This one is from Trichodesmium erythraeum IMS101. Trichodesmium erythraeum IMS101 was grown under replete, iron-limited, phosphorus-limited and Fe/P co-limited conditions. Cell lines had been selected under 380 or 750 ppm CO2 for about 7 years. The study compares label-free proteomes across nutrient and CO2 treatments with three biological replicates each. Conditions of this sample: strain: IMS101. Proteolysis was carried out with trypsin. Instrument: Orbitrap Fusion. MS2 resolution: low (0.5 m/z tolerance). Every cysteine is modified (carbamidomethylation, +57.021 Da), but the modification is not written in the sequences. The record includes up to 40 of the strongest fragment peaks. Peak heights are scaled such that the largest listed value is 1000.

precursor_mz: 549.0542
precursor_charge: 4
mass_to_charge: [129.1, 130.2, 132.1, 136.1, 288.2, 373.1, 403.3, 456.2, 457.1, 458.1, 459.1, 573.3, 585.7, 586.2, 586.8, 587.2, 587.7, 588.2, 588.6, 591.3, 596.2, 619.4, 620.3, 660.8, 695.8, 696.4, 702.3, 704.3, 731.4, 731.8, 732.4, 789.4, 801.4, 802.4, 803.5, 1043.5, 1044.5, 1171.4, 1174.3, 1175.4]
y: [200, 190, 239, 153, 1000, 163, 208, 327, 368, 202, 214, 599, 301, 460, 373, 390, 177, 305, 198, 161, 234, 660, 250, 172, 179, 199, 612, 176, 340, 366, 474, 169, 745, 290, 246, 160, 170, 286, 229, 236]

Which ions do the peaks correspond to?
288.2 [y2], 403.3 [y3], 573.3 [y5], 702.3 [y6], 801.4 [y7], 1043.5 [y9], 596.2 [y10 2+], 660.8 [y11 2+], 696.4 [y12 2+], 731.8 [y13 2+], 456.2 [b4], 619.4 [b5], 732.4 [b6], 591.3 [a5], 704.3 [a6], 136.1 [immonium Y], 620.3 [b5 13C], 802.4 [y7 13C]

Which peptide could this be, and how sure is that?
KIVDYLAAEFNKVEGIDLR, very strong, 99%

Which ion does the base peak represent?
The peak at m/z 288.2 belongs to y2, i.e. the last 2 residues (LR), charge 1+.

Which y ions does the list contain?
y2, y3, y5, y6, y7, y9, y10, y11, y12 and y13.

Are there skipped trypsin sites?
The peptide has 2, after K1 and K12.

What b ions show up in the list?
b4, b5 and b6.